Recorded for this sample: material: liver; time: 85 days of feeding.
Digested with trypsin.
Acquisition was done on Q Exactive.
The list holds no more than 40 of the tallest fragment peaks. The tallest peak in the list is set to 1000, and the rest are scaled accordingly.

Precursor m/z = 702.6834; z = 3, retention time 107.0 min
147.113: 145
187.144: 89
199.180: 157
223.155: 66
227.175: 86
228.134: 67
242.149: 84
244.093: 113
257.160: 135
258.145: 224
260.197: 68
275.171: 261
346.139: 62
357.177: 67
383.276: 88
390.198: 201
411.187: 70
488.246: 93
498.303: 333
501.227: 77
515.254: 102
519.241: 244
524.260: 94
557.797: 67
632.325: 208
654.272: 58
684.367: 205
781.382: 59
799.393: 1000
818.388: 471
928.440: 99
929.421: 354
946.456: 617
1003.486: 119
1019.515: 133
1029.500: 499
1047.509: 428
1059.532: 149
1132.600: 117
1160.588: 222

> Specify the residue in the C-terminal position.
K (lysine).

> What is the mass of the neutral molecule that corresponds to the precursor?
Evaluating 3 × (m/z − 1.00728) gives 2105.028 Da.

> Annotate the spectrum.
147.11 is y1+, 199.18 is int(LL-CO), 227.18 is int(LL), 242.15 is int(LQ), 244.09 is int(QD), 257.16 is y2-H2O+, 258.15 is y2-NH3+, 275.17 is y2+, 357.18 is int(LQD), 383.28 is b3+, 390.20 is y3+, 498.30 is b4+, 501.23 is y4-H2O+, 515.25 is b9-H2O++, 519.24 is y4+, 524.26 is b9++, 632.33 is y5+, 684.37 is b6+, 781.38 is b7-H2O+, 799.39 is b7+, 818.39 is y7+, 946.46 is b8+, 1019.52 is a9+, 1029.50 is b9-H2O+, 1047.51 is b9+, 1059.53 is y9+, 1132.60 is a10+, 1160.59 is b10+

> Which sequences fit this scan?
1) RLLDGEDFTLQDALEDQK [high]